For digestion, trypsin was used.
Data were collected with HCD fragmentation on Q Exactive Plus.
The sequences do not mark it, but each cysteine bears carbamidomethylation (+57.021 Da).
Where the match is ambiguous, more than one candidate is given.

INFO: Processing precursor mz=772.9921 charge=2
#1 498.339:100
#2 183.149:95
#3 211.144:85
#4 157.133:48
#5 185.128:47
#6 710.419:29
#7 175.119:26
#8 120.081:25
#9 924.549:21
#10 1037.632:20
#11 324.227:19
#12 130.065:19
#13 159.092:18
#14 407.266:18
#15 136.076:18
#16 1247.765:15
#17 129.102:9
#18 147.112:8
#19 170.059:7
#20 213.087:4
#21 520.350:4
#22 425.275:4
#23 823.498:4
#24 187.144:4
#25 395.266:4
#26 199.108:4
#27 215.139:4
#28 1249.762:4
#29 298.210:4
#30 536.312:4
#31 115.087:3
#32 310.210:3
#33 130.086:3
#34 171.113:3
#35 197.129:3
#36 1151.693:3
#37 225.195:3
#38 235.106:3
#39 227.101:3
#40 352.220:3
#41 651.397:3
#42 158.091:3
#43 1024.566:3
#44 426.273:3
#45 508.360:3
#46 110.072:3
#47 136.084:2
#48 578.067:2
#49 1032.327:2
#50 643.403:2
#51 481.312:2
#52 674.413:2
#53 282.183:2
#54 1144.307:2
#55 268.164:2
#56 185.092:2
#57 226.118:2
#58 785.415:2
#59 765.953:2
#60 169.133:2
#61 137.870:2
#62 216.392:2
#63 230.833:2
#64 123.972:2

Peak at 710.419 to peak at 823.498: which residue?
Difference 113.079, in line with leucine or isoleucine (L/I) (residue mass 113.084).

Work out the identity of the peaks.
175.12 (y1+ +R), 498.34 (y4+ +PLL), 710.42 (y6+ +PD), 823.50 (y7+ +L), 924.55 (y8+ +T), 1037.63 (y9+ +I), 1247.77 (y11+ +PI), 185.13 (b2+ +AI), 298.21 (b3+ +L), 395.27 (b4+ +P), 158.09 (y1-NH3+), 481.31 (y4-NH3+), 157.13 (a2+), 183.15 (internal LP-CO), 185.09 (internal PD-CO), 187.14 (internal IT-CO), 197.13 (internal IT-H2O), 211.14 (internal LP), 213.09 (internal PD), 215.14 (internal IT), 324.23 (internal ILP), 425.28 (internal PIIT)

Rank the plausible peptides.
AILPIITLPDPLLR (99%)

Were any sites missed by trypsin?
No missed cleavages.

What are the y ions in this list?
y1, y4, y6, y7, y8, y9 and y11.